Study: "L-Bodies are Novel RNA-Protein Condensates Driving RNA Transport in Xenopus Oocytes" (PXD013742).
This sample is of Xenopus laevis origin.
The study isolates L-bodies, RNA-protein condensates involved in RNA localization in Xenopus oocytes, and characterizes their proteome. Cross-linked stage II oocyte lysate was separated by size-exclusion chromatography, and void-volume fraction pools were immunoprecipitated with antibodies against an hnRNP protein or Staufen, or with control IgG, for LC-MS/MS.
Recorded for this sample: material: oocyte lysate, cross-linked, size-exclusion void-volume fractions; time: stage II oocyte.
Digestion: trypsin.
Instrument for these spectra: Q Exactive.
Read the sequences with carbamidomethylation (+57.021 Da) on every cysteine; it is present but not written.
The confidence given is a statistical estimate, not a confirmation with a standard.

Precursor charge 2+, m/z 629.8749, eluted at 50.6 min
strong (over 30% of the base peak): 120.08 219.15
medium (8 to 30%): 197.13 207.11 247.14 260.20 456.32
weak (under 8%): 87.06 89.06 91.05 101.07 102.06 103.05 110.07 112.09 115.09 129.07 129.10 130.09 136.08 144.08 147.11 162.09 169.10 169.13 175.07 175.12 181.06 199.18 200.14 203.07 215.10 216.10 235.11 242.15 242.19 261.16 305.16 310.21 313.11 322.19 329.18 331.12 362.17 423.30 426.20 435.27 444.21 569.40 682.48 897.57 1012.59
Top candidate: FVDSQLLPVIK (confident)
PTMs: none | Formula: C60H99N13O16 | Precursor mass error: +1.6 ppm | Intensity explained: 80% | Bond coverage: 7 of 10 | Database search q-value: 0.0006 | Organism: Xenopus laevis | Precursor neutral mass: 1257.735 Da | Stretches of unproven order: F1-V2, S4-Q5, P8-V9
Assigned peaks:
- Q immonium, 101.07
- F immonium, 120.08
- y1-H2O, 129.10
- y1-NH3, 130.09
- y1, 147.11
- PV-CO internal, 169.13
- DS-CO internal, 175.07
- PV internal, 197.13
- DS internal, 203.07
- VD internal, 215.10
- SQ internal, 216.10
- a2, 219.15
- QL internal, 242.15
- y2-H2O, 242.19
- b2, 247.14
- y2, 260.20
- LPV internal, 310.21
- DSQ-H2O internal, 313.11
- SQL internal, 329.18
- DSQ internal, 331.12
- b3, 362.17
- LLPV internal, 423.30
- DSQL internal, 444.21
- y4, 456.32
- y5, 569.40
- y6, 682.48
- y8, 897.57
- y9, 1012.59